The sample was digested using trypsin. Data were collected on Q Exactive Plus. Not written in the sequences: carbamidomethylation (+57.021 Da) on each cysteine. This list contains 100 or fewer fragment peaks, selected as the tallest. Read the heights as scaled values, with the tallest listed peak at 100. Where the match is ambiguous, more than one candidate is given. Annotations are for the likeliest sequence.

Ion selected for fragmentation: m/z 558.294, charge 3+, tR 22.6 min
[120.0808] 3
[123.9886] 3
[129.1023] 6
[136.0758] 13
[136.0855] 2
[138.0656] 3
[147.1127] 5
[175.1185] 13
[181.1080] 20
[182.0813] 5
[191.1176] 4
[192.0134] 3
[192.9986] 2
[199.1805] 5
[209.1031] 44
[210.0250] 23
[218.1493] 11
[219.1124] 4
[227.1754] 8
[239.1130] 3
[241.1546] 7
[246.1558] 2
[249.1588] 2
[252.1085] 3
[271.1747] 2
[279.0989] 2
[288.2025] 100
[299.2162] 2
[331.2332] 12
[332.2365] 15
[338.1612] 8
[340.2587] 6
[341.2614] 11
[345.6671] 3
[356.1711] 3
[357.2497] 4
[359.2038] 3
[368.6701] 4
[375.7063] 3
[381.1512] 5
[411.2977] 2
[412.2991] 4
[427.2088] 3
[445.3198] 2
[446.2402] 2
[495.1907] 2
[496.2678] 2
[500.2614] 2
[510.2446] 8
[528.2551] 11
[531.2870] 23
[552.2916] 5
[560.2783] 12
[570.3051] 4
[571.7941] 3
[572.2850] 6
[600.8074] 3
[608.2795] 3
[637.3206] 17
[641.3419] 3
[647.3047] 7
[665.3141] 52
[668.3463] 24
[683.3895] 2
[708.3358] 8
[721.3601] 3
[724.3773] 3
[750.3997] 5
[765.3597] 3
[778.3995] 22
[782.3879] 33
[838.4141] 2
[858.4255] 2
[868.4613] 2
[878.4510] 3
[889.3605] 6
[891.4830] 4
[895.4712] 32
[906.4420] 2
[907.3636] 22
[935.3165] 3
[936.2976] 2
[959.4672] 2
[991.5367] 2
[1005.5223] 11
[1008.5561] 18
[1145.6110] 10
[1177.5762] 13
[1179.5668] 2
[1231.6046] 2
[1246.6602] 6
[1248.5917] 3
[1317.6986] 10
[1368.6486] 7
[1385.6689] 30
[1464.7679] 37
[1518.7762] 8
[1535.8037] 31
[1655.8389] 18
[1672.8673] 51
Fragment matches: 288.2025 [y(2)], 665.3141 [b(6)], 1672.8673 [prec], 209.1031 [b(2)], 1464.7679 [y(13)], 782.3879 [y(7)], 895.4712 [y(8)], 1535.8037 [y(14)], 1385.6689 [b(13)], 668.3463 [y(6)], 531.2870 [y(5)], 778.3995 [b(7)], 181.1080 [a(2)], 1008.5561 [y(9)], 637.3206 [a(6)], 175.1185 [y(1)], 528.2551 [b(5)], 1005.5223 [b(9)], 1317.6986 [y(12)], 1145.6110 [y(10)], 227.1754 [internal LL], 338.1612 [b(3)-H2O], 1518.7762 [y(14)-NH3], 510.2446 [b(5)-H2O], 1368.6486 [b(13)-NH3], 647.3047 [b(6)-H2O], 1246.6602 [y(11)], 199.1805 [internal LL-CO], 750.3997 [a(7)], 381.1512 [internal HGAD], 552.2916 [prec-H2O 3+], 891.4830 [b(8)], 191.1176 [internal AF-CO], 219.1124 [internal AF], 427.2088 [b(4)], 765.3597 [y(7)-NH3], 239.1130 [internal TH], 356.1711 [b(3)], 571.7941 [b(10) 2+], 120.0808 [imm. F], 252.1085 [internal NH], 724.3773 [y(13)-NH3 2+], 878.4510 [y(8)-NH3], 496.2678 [y(9)-NH3 2+], 446.2402 [b(8) 2+], 271.1747 [y(2)-NH3], 500.2614 [a(5)], 991.5367 [y(9)-NH3]
Sequences that fit:
1) HAFATHLLNHGADLR [0.99]
Modified residues: none | Chemical formula: C74H113N25O20 | Theoretical neutral mass: 1671.8594 Da | Backbone bonds with an ion: 12 of 14 | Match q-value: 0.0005 | Measured neutral mass: 1671.860 Da | Residues whose order the peaks leave open: G11-D13